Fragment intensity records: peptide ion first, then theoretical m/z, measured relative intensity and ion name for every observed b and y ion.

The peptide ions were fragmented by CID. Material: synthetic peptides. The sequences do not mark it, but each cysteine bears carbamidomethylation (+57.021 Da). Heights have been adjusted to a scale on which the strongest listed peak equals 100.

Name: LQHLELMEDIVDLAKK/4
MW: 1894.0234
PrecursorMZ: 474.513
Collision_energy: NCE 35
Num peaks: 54
147.1128 2 y(1)
173.6261 1 y(3)^2
190.1080 1 b(3)^2
225.1463 2 y(6)^3
230.1681 6 y(4)^2
242.1499 3 b(2)
246.6501 3 b(4)^2
262.8410 1 y(7)^3
275.2078 3 y(2)
287.6816 14 y(5)^2
301.1833 1 y(8)^3
311.1714 21 b(5)^2
337.2158 28 y(6)^2
344.1975 4 y(9)^3
346.2449 14 y(3)
367.7134 13 b(6)^2
379.2088 17 b(3)
387.8777 22 y(10)^3
393.7578 35 y(7)^2
425.5723 24 y(11)^3
433.2336 14 b(7)^2
451.2713 41 y(8)^2
459.3289 21 y(4)
468.5865 5 y(12)^3
492.2929 7 b(4)
497.7549 7 b(8)^2
515.7926 82 y(9)^2
551.9675 9 y(14)^3
555.2684 84 b(9)^2
574.3559 85 y(5)
581.3128 100 y(10)^2
583.6465 6 b(15)^3
594.6537 38 y(15)^3
611.8105 29 b(10)^2
621.3355 32 b(5)
637.8549 92 y(11)^2
661.3447 3 b(11)^2
673.4243 28 y(6)
702.3762 15 y(12)^2
718.8582 9 b(12)^2
734.4196 27 b(6)
758.9182 5 y(13)^2
775.4001 1 b(13)^2
786.5084 3 y(7)
810.9187 1 b(14)^2
827.4476 1 y(14)^2
865.4600 9 b(7)
901.5353 3 y(8)
994.5026 1 b(8)
1030.5779 2 y(9)
1109.5295 13 b(9)
1161.6184 1 y(10)
1222.6136 1 b(10)
1436.7090 1 b(12)

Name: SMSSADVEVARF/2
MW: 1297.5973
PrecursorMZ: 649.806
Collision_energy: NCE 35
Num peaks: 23
219.0798 4 b(2)
306.1118 3 b(3)
322.1874 16 y(2)
393.1439 20 b(4)
393.2245 20 y(3)
418.2191 1 y(7)^2
464.1810 5 b(5)
492.2929 15 y(4)
540.7697 11 y(10)^2
567.2664 100 b(11)^2
579.2079 6 b(6)
606.2899 1 y(11)^2
621.3355 30 y(5)
678.2763 9 b(7)
720.4039 11 y(6)
807.3189 7 b(8)
835.4308 27 y(7)
906.3873 19 b(9)
906.4680 19 y(8)
977.4244 11 b(10)
993.5000 10 y(9)
1080.5320 30 y(10)
1133.5255 6 b(11)

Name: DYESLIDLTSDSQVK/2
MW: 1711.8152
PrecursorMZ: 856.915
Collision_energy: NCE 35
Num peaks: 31
246.1812 2 y(2)
279.0975 3 b(2)
374.2398 5 y(3)
382.6929 1 y(7)^2
408.1401 6 b(3)
439.2349 1 y(8)^2
461.2718 21 y(4)
495.1722 4 b(4)
553.2904 1 y(10)^2
576.2988 24 y(5)
608.2562 26 b(5)
609.8325 1 y(11)^2
653.3484 1 y(12)^2
663.3308 73 y(6)
717.8698 6 y(13)^2
721.3403 45 b(6)
764.3785 66 y(7)
836.3672 15 b(7)
877.4625 21 y(8)
949.4513 37 b(8)
992.4895 100 y(9)
1050.4990 45 b(9)
1105.5735 69 y(10)
1137.5310 4 b(10)
1218.6576 8 y(11)
1252.5580 12 b(11)
1305.6897 14 y(12)
1339.5900 8 b(12)
1434.7322 2 y(13)
1467.6486 9 b(13)
1566.7169 26 b(14)

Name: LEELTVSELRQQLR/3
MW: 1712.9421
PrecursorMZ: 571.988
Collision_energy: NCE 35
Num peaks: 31
175.1190 1 y(1)
208.6344 1 y(3)^2
243.1339 11 b(2)
272.6637 1 y(4)^2
288.2030 1 y(2)
350.7143 1 y(5)^2
372.1765 5 b(3)
407.2563 2 y(6)^2
416.2616 1 y(3)
471.7776 4 y(7)^2
485.2606 3 b(4)
515.2936 6 y(8)^2
544.3202 2 y(4)
564.8278 5 y(9)^2
586.3083 1 b(5)
615.3517 14 y(10)^2
671.8937 19 y(11)^2
685.3767 1 b(6)
700.4213 1 y(5)
736.4150 100 y(12)^2
770.4225 1 b(13)^2
772.4087 1 b(7)
800.9363 13 y(13)^2
813.5054 1 y(6)
901.4513 1 b(8)
942.5479 1 y(7)
1014.5353 1 b(9)
1029.5800 1 y(8)
1128.6484 1 y(9)
1298.6951 1 b(11)
1426.7537 1 b(12)

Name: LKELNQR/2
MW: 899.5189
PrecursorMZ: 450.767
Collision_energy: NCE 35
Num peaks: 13
175.1190 9 y(1)
242.1863 21 b(2)
303.1775 4 y(2)
330.1772 1 y(5)^2
371.2289 17 b(3)
394.2247 24 y(6)^2
417.2205 10 y(3)
484.3130 1 b(4)
530.3045 17 y(4)
598.3559 2 b(5)
659.3471 100 y(5)
726.4145 9 b(6)
787.4421 2 y(6)

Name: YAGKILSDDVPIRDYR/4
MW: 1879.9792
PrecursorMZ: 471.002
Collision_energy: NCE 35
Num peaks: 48
175.1190 1 y(1)
203.7750 1 y(4)^3
227.1082 1 y(3)^2
235.1077 7 b(2)
241.4697 1 y(5)^3
267.1577 1 b(5)^2
273.8206 1 y(6)^3
305.1588 1 y(4)^2
306.8434 1 y(7)^3
323.6998 2 b(6)^2
338.1823 26 y(2)
345.1857 2 y(8)^3
361.7008 1 y(5)^2
367.2158 1 b(7)^2
383.5280 1 y(9)^3
410.2272 7 y(6)^2
412.5387 4 y(10)^3
420.2242 2 b(4)
424.7292 2 b(8)^2
450.2334 3 y(11)^3
453.2092 4 y(3)
459.7614 21 y(7)^2
476.9330 1 b(13)^3
482.2427 7 b(9)^2
515.2753 15 b(14)^3
517.2749 5 y(8)^2
531.7769 2 b(10)^2
533.3082 3 b(5)
549.6335 100 y(14)^3
573.3126 75 y(15)^3
574.7884 10 y(9)^2
580.3033 1 b(11)^2
609.3104 2 y(4)
618.3044 24 y(10)^2
646.3923 3 b(6)
674.8464 5 y(11)^2
722.3944 1 y(5)
731.3884 11 y(12)^2
733.4243 1 b(7)
772.4094 1 b(14)^2
795.4359 1 y(13)^2
819.4471 1 y(6)
848.4512 1 b(8)
859.4652 1 y(15)^2
918.5156 1 y(7)
963.4782 1 b(9)
1033.5425 1 y(8)
1062.5466 1 b(10)

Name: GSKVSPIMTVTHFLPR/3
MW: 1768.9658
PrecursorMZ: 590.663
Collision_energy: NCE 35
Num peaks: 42
175.1190 2 y(1)
186.6157 1 b(4)^2
193.1315 1 y(3)^2
230.1317 1 b(5)^2
272.1717 6 y(2)
273.1557 5 b(3)
335.1952 4 y(5)^2
335.2001 4 b(7)^2
372.2242 15 b(4)
385.2558 16 y(3)
385.7190 16 y(6)^2
400.7204 3 b(8)^2
435.2532 9 y(7)^2
451.2442 10 b(9)^2
459.2562 18 b(5)
485.7771 11 y(8)^2
500.7784 12 b(10)^2
532.3242 22 y(4)
551.2973 15 y(9)^2
551.3022 15 b(11)^2
556.3090 11 b(6)
619.8317 6 b(12)^2
656.3657 42 y(11)^2
669.3831 22 y(5)
669.3930 22 b(7)
693.3659 11 b(13)^2
699.8818 100 y(12)^2
749.4160 50 y(13)^2
749.9080 42 b(14)^2
770.4308 49 y(6)
798.4343 15 b(15)^2
800.4335 17 b(8)
813.4634 10 y(14)^2
856.9794 12 y(15)^2
869.4992 6 y(7)
901.4811 5 b(9)
970.5469 7 y(8)
1000.5496 3 b(10)
1101.5874 4 y(9)
1101.5973 4 b(11)
1214.6714 1 y(10)
1238.6561 1 b(12)

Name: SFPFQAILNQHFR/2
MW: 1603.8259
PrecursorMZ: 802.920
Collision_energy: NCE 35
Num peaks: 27
235.1077 1 b(2)
322.1874 3 y(2)
332.1605 1 b(3)
459.2463 5 y(3)
479.2289 1 b(4)
563.8094 3 y(9)^2
587.3049 5 y(4)
607.2875 1 b(5)
637.3436 1 y(10)^2
642.3302 1 b(11)^2
678.3246 2 b(6)
685.8701 100 y(11)^2
701.3478 15 y(5)
715.8644 1 b(12)^2
759.4042 4 y(12)^2
791.4086 2 b(7)
814.4318 18 y(6)
904.4927 2 b(8)
927.5159 13 y(7)
998.5530 14 y(8)
1018.5356 1 b(9)
1126.6116 5 y(9)
1146.5942 2 b(10)
1273.6801 2 y(10)
1283.6531 3 b(11)
1370.7328 3 y(11)
1430.7216 2 b(12)

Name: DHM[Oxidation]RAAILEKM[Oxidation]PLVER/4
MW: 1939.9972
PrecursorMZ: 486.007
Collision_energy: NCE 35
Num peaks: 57
152.5844 1 y(2)^2
175.1190 8 y(1)
186.0814 1 b(4)^3
202.1186 1 y(3)^2
233.4395 1 b(6)^3
253.0931 10 b(2)
271.1342 1 b(7)^3
278.6185 3 b(4)^2
296.8372 1 y(7)^3
304.1616 7 y(2)
307.1870 31 y(5)^2
308.8289 1 b(8)^3
314.1370 7 b(5)^2
339.8514 2 y(8)^3
349.6556 15 b(6)^2
351.8430 1 b(9)^3
377.5461 5 y(9)^3
380.7047 21 y(6)^2
394.5414 3 b(10)^3
400.1285 12 b(3)
403.2299 26 y(3)
406.1976 18 b(7)^2
415.2408 6 y(10)^3
438.9199 7 y(11)^3
443.5532 29 b(11)^3
444.7522 8 y(7)^2
462.7396 19 b(8)^2
475.9041 9 b(12)^3
509.2735 6 y(8)^2
513.5988 12 b(13)^3
514.6326 11 y(13)^3
516.3140 11 y(4)
527.2609 26 b(9)^2
546.6216 6 b(14)^3
563.6444 27 y(14)^3
565.8156 21 y(9)^2
589.6358 6 b(15)^3
591.3084 56 b(10)^2
609.3307 7 y(15)^3
613.3668 100 y(5)
622.3575 12 y(10)^2
627.2668 5 b(5)
657.8762 9 y(11)^2
664.8261 11 b(11)^2
693.3947 3 y(12)^2
698.3039 5 b(6)
713.3525 1 b(12)^2
760.4022 4 y(6)
769.8945 1 b(13)^2
771.4453 1 y(13)^2
811.3879 6 b(7)
844.9630 1 y(14)^2
888.4971 1 y(7)
924.4720 6 b(8)
1017.5397 1 y(8)
1053.5146 10 b(9)
1181.6095 1 b(10)

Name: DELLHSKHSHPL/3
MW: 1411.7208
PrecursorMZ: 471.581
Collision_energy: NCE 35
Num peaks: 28
227.1264 5 y(4)^2
229.1547 54 y(2)
245.0768 37 b(2)
295.6559 15 y(5)^2
304.6556 1 b(5)^2
348.1716 6 b(6)^2
358.1609 19 b(3)
366.2136 4 y(3)
403.2194 14 y(7)^2
412.2191 9 b(7)^2
453.2456 41 y(4)
471.7488 1 y(8)^2
524.2645 1 b(9)^2
528.2909 58 y(9)^2
584.8329 89 y(10)^2
590.3045 19 y(5)
592.7940 100 b(10)^2
608.3038 8 b(5)
641.3204 13 b(11)^2
649.3542 10 y(11)^2
695.3359 6 b(6)
718.3995 2 y(6)
805.4315 6 y(7)
823.4308 6 b(7)
942.4904 2 y(8)
960.4897 1 b(8)
1047.5217 1 b(9)
1055.5745 1 y(9)

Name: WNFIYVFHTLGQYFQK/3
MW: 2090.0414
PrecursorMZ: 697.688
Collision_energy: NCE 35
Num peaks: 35
211.6235 1 y(3)^2
275.1714 1 y(2)
293.1552 1 y(4)^2
301.1295 47 b(2)
357.1845 22 y(5)^2
385.6952 4 y(6)^2
422.2398 8 y(3)
442.2372 22 y(7)^2
448.1979 46 b(3)
492.7611 7 y(8)^2
554.2742 15 b(8)^2
561.2820 41 b(4)
561.2905 41 y(9)^2
585.3031 17 y(4)
604.7980 44 b(9)^2
634.8248 46 y(10)^2
661.3400 37 b(10)^2
684.3589 100 y(11)^2
713.3617 6 y(5)
724.3453 11 b(5)
753.8801 9 b(12)^2
770.3832 66 y(6)
823.4138 92 b(6)
883.4672 21 y(7)
908.9459 4 b(14)^2
970.4822 4 b(7)
972.9752 20 b(15)^2
984.5149 17 y(8)
1107.5410 3 b(8)
1121.5739 4 y(9)
1208.5887 2 b(9)
1268.6422 2 y(10)
1321.6729 1 b(10)
1367.7107 1 y(11)
1816.8846 1 b(14)

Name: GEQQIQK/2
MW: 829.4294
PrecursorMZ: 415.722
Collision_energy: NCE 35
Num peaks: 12
147.1128 44 y(1)
187.0713 33 b(2)
275.1714 25 y(2)
315.1299 16 b(3)
322.6899 100 y(5)^2
387.2112 42 y(6)^2
388.2554 51 y(3)
443.1885 17 b(4)
516.3140 43 y(4)
556.2725 33 b(5)
644.3726 93 y(5)
684.3311 75 b(6)